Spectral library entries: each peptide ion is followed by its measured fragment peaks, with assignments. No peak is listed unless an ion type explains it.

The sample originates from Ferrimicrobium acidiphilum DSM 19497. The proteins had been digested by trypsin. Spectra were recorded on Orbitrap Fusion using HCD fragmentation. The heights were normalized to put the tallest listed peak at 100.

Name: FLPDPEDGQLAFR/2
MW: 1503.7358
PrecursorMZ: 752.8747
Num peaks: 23
175.118 3 y1
185.091 12 internal PD-CO
199.107 3 internal PE-CO
213.086 30 internal PD
227.102 6 internal PE
233.164 32 a2
261.159 10 b2
322.185 3 y2
342.129 6 internal DPE
393.224 6 y3
506.309 6 y4
507.754 3 y9-H2O(2+)
516.759 85 y9(2+)
554.208 3 internal PDPED
574.273 8 y10(2+)
622.799 37 y11(2+)
623.300 41 y11(2+) iso1
691.388 21 y6
806.417 26 y7
935.458 15 y8
1032.512 100 y9
1147.537 14 y10
1244.591 40 y11
Probability correct: 99%

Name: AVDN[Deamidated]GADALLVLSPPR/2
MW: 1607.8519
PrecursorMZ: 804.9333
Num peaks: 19
143.118 26 a2
171.113 26 b2
286.139 16 b3
359.122 12 internal DN[Deamidated]GA
369.225 100 y3
456.258 67 y4
529.228 11 b6
569.343 85 y5
644.254 20 b7
668.411 72 y6
781.493 73 y7
828.383 27 b9
894.583 44 y8
965.617 43 y9
1080.642 51 y10
1151.676 35 y11
1208.695 23 y12
1323.729 44 y13
1438.758 54 y14
Probability correct: 99%

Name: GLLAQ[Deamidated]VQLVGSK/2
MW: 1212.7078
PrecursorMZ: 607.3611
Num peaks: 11
143.118 26 a2
171.113 23 b2
284.197 32 b3
291.169 18 y3
341.220 13 internal VQL
503.316 13 y5
631.379 21 y6
730.447 38 y7
859.490 70 y8
930.528 100 y9
1043.616 26 y10
Probability correct: 99%